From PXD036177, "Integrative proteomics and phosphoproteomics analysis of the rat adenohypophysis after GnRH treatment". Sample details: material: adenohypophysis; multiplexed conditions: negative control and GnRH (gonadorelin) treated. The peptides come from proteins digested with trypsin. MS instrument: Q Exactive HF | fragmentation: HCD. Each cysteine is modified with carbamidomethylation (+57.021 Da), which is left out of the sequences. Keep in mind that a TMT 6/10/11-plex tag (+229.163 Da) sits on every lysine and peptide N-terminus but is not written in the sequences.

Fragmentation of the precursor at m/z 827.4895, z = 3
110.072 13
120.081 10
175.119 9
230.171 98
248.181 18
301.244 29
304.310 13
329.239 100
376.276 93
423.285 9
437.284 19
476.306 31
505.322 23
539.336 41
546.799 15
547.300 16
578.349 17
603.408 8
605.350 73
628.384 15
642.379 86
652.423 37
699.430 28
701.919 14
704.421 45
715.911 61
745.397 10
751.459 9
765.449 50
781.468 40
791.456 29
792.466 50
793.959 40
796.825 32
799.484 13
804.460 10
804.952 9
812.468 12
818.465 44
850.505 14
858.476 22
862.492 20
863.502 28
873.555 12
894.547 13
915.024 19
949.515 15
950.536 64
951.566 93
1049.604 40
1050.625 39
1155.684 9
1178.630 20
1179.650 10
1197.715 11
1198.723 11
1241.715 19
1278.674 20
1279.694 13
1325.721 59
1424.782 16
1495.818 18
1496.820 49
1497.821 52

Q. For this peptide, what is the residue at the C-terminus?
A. Residue: lysine (K).

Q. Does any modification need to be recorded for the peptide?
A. No, none.

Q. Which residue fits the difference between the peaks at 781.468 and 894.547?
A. A residue mass of 113.084, that of leucine or isoleucine (L/I), matches the observed gap of 113.079.

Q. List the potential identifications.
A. KGQTPGGAQFVGLELYK - 99%

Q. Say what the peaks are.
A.
120.081 immonium F
230.171 tag ion
376.276 y1
437.284 b4(2+)
505.322 b6-H2O(2+)
539.336 y2
578.349 b8(2+)
642.379 b9(2+)
652.423 y3
715.911 b10(2+)
765.449 b11(2+)
781.468 y4
793.959 b12(2+)
804.460 y13(2+)
850.505 b13(2+)
873.555 b4
894.547 y5
915.024 b14(2+)
951.566 y6
1050.625 y7
1155.684 b8
1197.715 y8
1198.723 y8 13C
Probably mixed in: VFEVSASSLEK/2 at m/z 827.48, with b2 476.306, b3 605.350, b4 704.421, b5 791.456, y5 792.466, b6 862.492, y6 863.502, b7 949.515, y7 950.536, y8 1049.604, b10 1278.674, y10 1325.721